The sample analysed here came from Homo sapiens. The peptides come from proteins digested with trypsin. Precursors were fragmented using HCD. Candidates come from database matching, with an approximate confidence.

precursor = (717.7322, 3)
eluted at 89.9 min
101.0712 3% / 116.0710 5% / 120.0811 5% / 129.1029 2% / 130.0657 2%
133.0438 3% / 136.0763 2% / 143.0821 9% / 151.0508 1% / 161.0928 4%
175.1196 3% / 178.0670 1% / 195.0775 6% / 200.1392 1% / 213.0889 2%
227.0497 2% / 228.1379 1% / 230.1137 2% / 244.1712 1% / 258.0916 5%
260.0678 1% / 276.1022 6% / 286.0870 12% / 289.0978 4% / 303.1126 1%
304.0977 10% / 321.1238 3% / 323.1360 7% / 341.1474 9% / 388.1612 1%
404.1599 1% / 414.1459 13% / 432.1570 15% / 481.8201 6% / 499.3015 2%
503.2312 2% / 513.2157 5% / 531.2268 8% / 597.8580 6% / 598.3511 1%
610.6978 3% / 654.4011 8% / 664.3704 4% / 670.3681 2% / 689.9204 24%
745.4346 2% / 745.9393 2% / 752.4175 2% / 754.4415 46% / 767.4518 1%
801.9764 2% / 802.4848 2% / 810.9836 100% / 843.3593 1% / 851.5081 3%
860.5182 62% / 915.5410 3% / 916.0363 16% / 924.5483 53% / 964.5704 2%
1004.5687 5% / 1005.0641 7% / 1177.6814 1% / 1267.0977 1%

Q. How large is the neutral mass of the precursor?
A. Evaluating 3 × (m/z − 1.00728) gives 2150.175 Da.

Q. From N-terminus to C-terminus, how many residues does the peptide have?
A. 18 residues.

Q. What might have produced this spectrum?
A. (+42.01)-TC(+57.02)QVLEALNVLVNRPNIR 99%

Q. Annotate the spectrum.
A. 101.0712: imm(Q), 116.0710: a1, 133.0438: imm(C(cam)), 175.1196: y1, 276.1022: a2, 286.0870: b2-18, 289.0978: int. C(+57.02)Q, 304.0977: b2, 404.1599: a3, 414.1459: b3-18, 432.1570: b3, 499.3015: y4, 503.2312: a4, 513.2157: b4-18, 531.2268: b4, 597.8580: y10^2, 654.4011: y11^2, 689.9204: y12^2, 745.4346: y13-18^2, 745.9393: y13-18^2 isotope, 752.4175: y6-17, 754.4415: y13^2, 801.9764: y14-18^2, 802.4848: y14-18^2 isotope, 810.9836: y14^2, 851.5081: y15-18^2, 860.5182: y15^2, 915.5410: y16-18^2, 916.0363: y16-17^2, 924.5483: y16^2, 964.5704: y8-17, 1004.5687: y17^2, 1005.0641: y17^2 isotope, 1177.6814: y10-17

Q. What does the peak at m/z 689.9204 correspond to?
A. m/z 689.9204 is identified as y12^2, representing the last 12 residues (ALNVLVNRPNIR), charge 2+.

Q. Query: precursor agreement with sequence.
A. Calculated m/z: 717.7283; error: +5.5 ppm.